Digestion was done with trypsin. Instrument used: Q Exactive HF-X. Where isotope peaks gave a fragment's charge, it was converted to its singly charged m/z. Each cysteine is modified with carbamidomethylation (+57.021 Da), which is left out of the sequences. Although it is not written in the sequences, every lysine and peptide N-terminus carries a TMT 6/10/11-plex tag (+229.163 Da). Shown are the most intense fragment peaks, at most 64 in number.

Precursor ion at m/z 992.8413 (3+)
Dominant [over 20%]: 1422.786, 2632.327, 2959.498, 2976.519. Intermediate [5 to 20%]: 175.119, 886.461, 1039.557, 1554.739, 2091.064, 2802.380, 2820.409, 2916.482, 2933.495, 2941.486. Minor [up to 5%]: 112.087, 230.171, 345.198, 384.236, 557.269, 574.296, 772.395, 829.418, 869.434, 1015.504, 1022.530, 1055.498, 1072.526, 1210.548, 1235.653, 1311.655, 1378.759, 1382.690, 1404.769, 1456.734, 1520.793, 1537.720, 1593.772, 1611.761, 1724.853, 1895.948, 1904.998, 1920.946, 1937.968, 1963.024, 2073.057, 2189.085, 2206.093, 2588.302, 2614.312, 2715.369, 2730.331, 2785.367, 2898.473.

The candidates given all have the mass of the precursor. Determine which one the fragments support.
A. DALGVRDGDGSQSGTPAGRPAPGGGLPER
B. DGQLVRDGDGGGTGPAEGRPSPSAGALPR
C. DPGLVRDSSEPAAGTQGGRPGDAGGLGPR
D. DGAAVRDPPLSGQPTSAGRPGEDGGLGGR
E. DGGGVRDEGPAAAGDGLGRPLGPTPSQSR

Answer: E
b and y ion matches: 4 for A, 5 for B, 6 for C, 5 for D and 21 for E.

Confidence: 0.99
Annotated peaks:
Imm-R-17	112.087
y1	175.119
cleaved tag	230.171
b1	345.198
internal GLGR	384.236
y5-17	557.269
y5	574.296
y7	772.395
y8	829.418
b7-17	869.434
b7	886.461
b8	1015.504
y10-17	1022.530
y10	1039.557
b9-17	1055.498
b9	1072.526
y12-17	1235.653
b12	1311.655
b13	1382.690
y14-18	1404.769
y14	1422.786
y15-17	1520.793
b15-17	1537.720
b15	1554.739
b16	1611.761
b17	1724.853
y20	1904.998
b19-17	1920.946
b19	1937.968
y22-18	2073.057
y22	2091.064
y23	2206.093
y28-18	2614.312
y28	2632.327
b27	2715.369
b28-17	2785.367
precursor	2976.519